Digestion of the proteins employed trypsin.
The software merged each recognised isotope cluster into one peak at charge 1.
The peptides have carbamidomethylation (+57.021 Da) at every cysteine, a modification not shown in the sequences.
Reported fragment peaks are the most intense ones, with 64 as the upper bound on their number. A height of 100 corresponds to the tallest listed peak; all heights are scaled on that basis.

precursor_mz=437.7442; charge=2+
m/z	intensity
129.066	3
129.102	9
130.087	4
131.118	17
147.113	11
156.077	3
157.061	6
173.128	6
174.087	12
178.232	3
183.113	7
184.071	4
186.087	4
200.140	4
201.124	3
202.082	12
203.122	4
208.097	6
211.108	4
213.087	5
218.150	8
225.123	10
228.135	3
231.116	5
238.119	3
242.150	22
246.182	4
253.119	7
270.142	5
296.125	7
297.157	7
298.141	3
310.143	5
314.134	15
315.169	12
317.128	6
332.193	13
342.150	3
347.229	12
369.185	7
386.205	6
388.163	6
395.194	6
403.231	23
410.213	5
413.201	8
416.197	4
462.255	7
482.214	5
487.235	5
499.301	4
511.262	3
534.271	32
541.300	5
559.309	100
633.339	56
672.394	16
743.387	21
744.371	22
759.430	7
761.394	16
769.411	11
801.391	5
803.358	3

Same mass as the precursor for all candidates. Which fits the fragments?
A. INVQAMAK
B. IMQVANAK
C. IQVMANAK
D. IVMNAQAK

Result: C, IQVMANAK. b and y ions matched in the spectrum: 4 for A, 5 for B, 8 for C and 3 for D.

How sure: 0.99
Fragment annotation: y6 = 633.339; y5 = 534.271; y4 = 403.231; y7-NH3 = 744.371; b2 = 242.150; y7 = 761.394; y3 = 332.193; y3-NH3 = 315.169; y1 = 147.113; b2-NH3 = 225.123; y1-H2O = 129.102; y2 = 218.150; y4-NH3 = 386.205; MAN internal = 317.128; MANA internal = 388.163; y2-H2O = 200.140; y1-NH3 = 130.087; VMAN internal = 416.197; y2-NH3 = 201.124